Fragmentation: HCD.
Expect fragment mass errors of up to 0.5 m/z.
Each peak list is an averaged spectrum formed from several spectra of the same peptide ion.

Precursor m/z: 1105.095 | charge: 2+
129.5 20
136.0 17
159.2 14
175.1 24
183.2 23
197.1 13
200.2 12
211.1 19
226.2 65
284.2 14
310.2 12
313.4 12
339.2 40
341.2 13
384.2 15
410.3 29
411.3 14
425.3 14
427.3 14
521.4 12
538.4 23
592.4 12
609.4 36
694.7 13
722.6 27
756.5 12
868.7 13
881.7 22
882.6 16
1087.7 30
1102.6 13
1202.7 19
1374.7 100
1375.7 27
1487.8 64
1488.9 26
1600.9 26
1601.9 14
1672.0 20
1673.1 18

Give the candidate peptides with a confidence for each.
PQLAQAILGDDTTELQNILR
Probability correct: 99%

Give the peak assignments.
y1 175.1, y6 756.5, y9 1087.7, y10 1202.7, y12 1374.7, y13 1487.8, y14 1600.9, y15 1672.0, b2 226.2, b3 339.2, b4 410.3, b5 538.4, b6 609.4, b7 722.6, b5-NH3 521.4, b6-NH3 592.4, y12 isotope 1375.7, y13 isotope 1488.9, y14 isotope 1601.9, y15 isotope 1673.1

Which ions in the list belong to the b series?
b2, b3, b4, b5, b6 and b7.